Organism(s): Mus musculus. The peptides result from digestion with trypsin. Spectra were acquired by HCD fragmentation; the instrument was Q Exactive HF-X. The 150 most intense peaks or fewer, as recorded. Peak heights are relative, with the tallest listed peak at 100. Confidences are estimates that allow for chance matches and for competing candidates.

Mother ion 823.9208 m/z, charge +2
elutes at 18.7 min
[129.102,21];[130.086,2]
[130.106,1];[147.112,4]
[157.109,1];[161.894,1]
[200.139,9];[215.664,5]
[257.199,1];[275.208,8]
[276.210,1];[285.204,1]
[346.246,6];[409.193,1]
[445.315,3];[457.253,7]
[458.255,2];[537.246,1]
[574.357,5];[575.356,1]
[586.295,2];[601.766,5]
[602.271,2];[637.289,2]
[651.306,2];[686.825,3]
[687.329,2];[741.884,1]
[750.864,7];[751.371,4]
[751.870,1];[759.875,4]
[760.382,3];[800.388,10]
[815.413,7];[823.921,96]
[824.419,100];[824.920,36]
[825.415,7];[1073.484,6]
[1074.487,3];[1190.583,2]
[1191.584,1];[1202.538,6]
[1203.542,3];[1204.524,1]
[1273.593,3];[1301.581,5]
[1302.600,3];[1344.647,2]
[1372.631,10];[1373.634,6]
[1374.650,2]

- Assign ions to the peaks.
  147.112 → y1
275.208 → y2
346.246 → y3
445.315 → y4
574.357 → y5
1190.583 → y11
285.204 → b2
457.253 → b4
586.295 → b5
800.388 → b7
1073.484 → b10
537.246 → b10++
1202.538 → b11
601.766 → b11++
1301.581 → b12
651.306 → b12++
1372.631 → b13
686.825 → b13++
750.864 → b14++
129.102 → y1-H2O
130.086 → y1-NH3
257.199 → y2-H2O
1344.647 → y13-H2O
815.413 → precursor-NH3++
823.921 → precursor++
200.139 → internal AK
130.106 → y1-H2O isotope
276.210 → y2 isotope
458.255 → b4 isotope
575.356 → y5 isotope
602.271 → b11++ isotope
687.329 → b13++ isotope
751.371 → b14++ isotope
751.870 → b14++ 2nd isotope
824.419 → precursor++ isotope
824.920 → precursor++ 2nd isotope
825.415 → precursor++ 3rd isotope
1074.487 → b10 isotope
1191.584 → y11 isotope
1203.542 → b11 isotope
1373.634 → b13 isotope

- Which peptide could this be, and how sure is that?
  RKGDEVDGTDEVAKK
Estimated probability: 99%

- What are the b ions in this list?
  b2, b4, b5, b7, b10, b11, b12, b13 and b14.

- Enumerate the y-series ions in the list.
  y1, y2, y3, y4, y5 and y11.